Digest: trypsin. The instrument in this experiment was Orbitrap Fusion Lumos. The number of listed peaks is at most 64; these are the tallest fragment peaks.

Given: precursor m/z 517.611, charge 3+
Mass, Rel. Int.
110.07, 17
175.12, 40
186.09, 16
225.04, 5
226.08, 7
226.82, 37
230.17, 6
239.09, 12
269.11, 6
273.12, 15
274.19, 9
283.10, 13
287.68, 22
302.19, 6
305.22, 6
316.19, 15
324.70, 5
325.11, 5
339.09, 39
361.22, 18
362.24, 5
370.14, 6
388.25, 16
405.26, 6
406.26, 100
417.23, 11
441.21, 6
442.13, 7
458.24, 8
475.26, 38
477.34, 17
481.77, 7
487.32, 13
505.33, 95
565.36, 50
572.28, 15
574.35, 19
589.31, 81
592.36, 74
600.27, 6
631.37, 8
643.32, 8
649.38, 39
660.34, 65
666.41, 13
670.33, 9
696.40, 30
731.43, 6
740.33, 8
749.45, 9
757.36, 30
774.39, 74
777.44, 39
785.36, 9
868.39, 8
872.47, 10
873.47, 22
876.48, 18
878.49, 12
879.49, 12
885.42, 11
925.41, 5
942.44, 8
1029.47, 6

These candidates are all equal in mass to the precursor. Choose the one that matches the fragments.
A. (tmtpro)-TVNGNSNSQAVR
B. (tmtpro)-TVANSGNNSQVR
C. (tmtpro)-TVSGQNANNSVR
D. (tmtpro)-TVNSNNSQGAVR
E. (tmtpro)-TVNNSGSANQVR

Option C.

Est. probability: 99%
Ions assigned:
406.26	b1
505.33	b2
589.31	y5
774.39	y7
592.36	b3
660.34	y6
175.12	y1
649.38	b4
777.44	b5
475.26	y4
757.36	y7-17
873.47	b6-18
574.35	b3-18
361.22	y3
477.34	a2
186.09	GQ internal
273.12	SGQ internal
572.28	y5-17
487.32	b2-18
885.42	y8-17
749.45	a5
274.19	y2
942.44	y9-17
643.32	y6-17
631.37	b4-18
458.24	y4-17
1029.47	y10-17
305.22	whole tag